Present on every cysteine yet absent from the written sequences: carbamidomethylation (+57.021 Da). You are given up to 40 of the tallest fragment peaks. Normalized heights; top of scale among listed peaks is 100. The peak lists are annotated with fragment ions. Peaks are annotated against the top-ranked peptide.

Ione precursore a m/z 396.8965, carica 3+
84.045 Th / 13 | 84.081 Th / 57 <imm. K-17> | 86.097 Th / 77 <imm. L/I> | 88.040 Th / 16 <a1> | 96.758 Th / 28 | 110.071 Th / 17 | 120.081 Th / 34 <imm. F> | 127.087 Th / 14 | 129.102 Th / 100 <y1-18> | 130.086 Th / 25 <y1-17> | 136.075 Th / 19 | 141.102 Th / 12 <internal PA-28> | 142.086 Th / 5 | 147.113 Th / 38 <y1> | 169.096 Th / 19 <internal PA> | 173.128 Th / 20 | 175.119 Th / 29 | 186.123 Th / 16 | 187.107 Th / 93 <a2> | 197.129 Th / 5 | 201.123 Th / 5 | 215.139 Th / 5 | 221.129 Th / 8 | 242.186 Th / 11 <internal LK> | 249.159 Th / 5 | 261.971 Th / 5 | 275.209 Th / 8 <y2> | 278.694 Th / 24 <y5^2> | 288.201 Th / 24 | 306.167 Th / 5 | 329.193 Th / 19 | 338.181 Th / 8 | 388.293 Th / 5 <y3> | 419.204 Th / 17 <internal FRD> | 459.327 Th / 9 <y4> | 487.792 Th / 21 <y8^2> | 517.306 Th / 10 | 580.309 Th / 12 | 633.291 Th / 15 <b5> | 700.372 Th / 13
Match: DVFRDPALKK
Certainty: 99%
Modified residues: none

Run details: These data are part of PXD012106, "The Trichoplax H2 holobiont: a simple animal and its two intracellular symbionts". Sample from Trichoplax sp. H2. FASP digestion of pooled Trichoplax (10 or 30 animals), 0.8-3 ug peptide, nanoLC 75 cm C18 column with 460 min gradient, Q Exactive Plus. Recorded for this sample: material: whole animals. Peptides were generated by digestion with trypsin. Fragmentation used: HCD.